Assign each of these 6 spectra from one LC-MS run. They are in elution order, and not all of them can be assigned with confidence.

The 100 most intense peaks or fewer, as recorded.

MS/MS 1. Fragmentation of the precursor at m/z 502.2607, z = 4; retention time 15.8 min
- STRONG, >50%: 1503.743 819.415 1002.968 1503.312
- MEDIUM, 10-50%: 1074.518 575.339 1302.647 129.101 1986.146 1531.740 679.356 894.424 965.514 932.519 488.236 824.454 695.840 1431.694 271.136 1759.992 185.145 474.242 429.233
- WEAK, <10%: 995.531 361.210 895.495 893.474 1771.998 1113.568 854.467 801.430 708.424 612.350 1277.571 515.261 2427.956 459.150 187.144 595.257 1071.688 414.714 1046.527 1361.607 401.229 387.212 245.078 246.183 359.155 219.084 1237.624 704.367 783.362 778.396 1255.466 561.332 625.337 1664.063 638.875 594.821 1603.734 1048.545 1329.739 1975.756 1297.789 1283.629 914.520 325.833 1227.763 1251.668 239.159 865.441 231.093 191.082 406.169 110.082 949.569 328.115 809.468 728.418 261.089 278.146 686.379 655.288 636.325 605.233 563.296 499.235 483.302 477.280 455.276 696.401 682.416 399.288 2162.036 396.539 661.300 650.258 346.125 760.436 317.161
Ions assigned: y2+ (246.18), y3+ (361.21), y5+ (575.34), y6+ (704.37), y7+ (819.42), y8+ (932.52), b7++ (414.71), b8++ (488.24), b8+++ (325.83), b9+ (1074.52), b10+++ (396.54), b11+ (1302.65), b12+ (1431.69), y1-H2O+ (129.10), y6-H2O+ (686.38), y7-H2O+ (801.43), y8-H2O+ (914.52), a9+ (1046.53), DET-H2O internal (328.12), DET internal (346.13), TLDV internal (429.23), NM(+15.99)VI internal (474.24)
Sequences that fit:
- KNKVDENM(+15.99)VIDETLDVK	0.99
PTMs: oxidation on M8 | From protein: Amyloid beta precursor like protein 2 (APLP2, Q06481)

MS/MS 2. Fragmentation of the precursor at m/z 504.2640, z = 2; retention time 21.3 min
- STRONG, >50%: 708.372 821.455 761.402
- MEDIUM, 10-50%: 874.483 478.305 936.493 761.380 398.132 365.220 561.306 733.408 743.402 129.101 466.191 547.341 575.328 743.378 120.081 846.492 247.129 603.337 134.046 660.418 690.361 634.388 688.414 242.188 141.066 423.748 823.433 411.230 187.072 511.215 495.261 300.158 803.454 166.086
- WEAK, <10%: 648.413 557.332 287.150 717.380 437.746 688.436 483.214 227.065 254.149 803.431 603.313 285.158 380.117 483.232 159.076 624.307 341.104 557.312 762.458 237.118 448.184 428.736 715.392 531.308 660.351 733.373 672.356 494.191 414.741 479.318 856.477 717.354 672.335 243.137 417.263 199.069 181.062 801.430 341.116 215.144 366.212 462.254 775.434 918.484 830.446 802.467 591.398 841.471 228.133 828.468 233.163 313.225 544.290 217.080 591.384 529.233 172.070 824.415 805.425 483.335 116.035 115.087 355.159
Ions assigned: y1+ (134.05), y2+ (247.13), y5+ (561.31), y6+ (708.37), y7+ (821.46), y7++ (411.23), y8+ (936.49), b2+ (187.07), b3+ (300.16), b5+ (603.34), b6+ (660.35), b7+ (761.40), b8+ (874.48), b8++ (437.75), y1-H2O+ (116.04), y6-H2O+ (690.36), y7-H2O+ (803.45), y8-H2O+ (918.48), b7-H2O+ (743.38), b8-H2O+ (856.48), b8-H2O++ (428.74), a2+ (159.08), a5+ (575.33), a7+ (733.41), a8+ (846.49), precursor-H2O++ (495.26), TL internal (215.14), LFR internal (417.26), FRGT internal (462.25), imm F (120.08)
Sequences that fit:
- ADLFRGTLD	0.99
PTMs: none | From protein: Heat shock cognate 71 kDa protein (HSPA8, P11142)

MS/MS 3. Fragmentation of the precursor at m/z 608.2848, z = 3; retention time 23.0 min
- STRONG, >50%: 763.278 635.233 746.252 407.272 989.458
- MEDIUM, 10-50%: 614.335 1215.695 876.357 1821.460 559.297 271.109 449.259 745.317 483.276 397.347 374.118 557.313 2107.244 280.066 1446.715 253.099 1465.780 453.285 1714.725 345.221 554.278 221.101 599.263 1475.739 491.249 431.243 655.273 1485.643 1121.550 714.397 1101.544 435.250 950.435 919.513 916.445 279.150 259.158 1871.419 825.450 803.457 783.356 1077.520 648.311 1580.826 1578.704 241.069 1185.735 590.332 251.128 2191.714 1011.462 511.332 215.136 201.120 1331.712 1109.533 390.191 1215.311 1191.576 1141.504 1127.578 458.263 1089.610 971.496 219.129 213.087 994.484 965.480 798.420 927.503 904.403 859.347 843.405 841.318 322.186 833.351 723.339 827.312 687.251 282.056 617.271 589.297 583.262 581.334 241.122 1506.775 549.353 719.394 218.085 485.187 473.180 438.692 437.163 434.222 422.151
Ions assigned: y8+ (876.36), y9+ (989.46), y13++ (783.36), b5+ (648.31), b9+ (1191.58), y8-NH3+ (859.35), b12-H2O++ (745.32)
Sequences that fit:
- EQYRAWLDEDSNLSP	0.75

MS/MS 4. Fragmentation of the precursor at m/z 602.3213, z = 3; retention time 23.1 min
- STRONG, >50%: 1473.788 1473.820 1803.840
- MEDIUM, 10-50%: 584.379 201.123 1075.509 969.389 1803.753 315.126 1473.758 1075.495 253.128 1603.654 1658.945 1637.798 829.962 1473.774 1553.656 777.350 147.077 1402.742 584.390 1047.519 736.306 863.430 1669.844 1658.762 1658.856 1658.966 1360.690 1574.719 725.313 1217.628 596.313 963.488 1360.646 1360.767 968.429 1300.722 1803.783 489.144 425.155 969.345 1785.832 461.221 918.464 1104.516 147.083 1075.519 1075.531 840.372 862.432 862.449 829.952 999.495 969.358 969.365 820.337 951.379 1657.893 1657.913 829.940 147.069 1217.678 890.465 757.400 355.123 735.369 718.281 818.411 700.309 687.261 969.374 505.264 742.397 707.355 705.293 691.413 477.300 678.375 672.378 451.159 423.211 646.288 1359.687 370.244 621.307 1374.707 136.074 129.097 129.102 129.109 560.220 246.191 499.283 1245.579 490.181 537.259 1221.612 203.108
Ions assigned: y2+ (147.08), y9++ (505.26), y11+ (1221.61), b5+ (584.38), b11+ (1360.69), b12+ (1473.79), b14+ (1658.86), b14++ (829.94), y4-NH3+ (315.13), b13-NH3++ (757.40), precursor-H2O+++ (596.31), imm Y (136.07)
Sequences that fit:
- KQTIIPDYRNMIGQGA	0.90
PTMs: none

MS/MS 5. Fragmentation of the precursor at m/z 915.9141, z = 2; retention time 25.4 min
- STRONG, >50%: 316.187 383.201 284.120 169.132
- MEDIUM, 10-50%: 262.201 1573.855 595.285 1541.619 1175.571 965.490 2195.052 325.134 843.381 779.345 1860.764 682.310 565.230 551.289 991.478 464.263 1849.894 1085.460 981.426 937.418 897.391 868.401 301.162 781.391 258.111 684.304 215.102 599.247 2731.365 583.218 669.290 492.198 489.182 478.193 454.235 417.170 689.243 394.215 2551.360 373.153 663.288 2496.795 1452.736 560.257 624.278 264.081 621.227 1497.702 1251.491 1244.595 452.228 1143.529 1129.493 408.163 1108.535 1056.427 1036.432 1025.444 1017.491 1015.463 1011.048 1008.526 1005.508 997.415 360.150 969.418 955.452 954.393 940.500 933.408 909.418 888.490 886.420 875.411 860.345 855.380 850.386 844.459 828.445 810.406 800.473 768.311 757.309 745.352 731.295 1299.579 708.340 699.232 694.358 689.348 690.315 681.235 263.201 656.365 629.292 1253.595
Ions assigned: y3+ (316.19), y5+ (560.26), b6+ (583.22), b7+ (682.31), b8+ (781.39), b9+ (868.40), b10+ (955.45), b12+ (1129.49), y7-H2O+ (684.30), b6-H2O+ (565.23), b9-H2O+ (850.39), b10-H2O+ (937.42), b14-H2O+ (1253.60)
Sequences that fit:
- SPDPGEVVSSACAADEPVT	0.90
PTMs: none | From protein: Dystroglycan 1 (DAG1, Q14118)

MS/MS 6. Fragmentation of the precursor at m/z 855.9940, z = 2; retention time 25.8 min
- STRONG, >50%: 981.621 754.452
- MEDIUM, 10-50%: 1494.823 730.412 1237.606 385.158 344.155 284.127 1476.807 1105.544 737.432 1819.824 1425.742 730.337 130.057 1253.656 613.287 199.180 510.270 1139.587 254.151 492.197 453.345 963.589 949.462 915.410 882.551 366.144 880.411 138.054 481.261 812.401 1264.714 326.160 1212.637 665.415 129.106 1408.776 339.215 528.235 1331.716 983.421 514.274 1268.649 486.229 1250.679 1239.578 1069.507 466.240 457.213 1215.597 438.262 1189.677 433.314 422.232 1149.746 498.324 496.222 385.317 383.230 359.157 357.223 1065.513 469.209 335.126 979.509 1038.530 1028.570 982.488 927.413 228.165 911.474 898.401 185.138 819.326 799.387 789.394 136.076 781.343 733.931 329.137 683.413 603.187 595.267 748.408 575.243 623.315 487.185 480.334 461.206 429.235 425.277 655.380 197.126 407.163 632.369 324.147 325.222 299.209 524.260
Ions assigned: y10+ (1028.57), b5+ (498.32), b7+ (683.41), b8+ (754.45), b9+ (882.55), b10+ (981.62), b13+ (1264.71), b15+ (1494.82), y4-H2O+ (429.24), b5-H2O+ (480.33), b7-H2O+ (665.42), b8-NH3+ (737.43), b10-H2O+ (963.59), b15-H2O+ (1476.81), a2+ (199.18), PAD internal (284.13), AKV internal (299.21), KVP internal (325.22), PADTEV internal (613.29)
Sequences that fit:
- LIGTLNAAKVPADTEVV	0.90
PTMs: none | From protein: Triosephosphate isomerase (TPI1, P60174)

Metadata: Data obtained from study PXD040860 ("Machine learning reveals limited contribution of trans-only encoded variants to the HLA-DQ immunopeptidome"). Material from Homo sapiens was analysed. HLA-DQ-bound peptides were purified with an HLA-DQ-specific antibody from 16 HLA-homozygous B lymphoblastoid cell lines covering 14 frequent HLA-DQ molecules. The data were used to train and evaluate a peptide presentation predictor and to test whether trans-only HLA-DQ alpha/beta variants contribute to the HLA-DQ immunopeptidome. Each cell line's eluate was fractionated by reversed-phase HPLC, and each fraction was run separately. Sample conditions: run type: fraction series; strain: IHW09063; material: HLA-homozygous B lymphoblastoid cells; medium: RPMI with 15% fetal bovine serum and sodium pyruvate; extract: HLA-DQ-bound peptides (SPVL3 antibody affinity eluate); fraction: RP-HPLC fraction 21. These peptides were analyzed without prior protease digestion. What were the spectra measured on? TripleTOF 5600.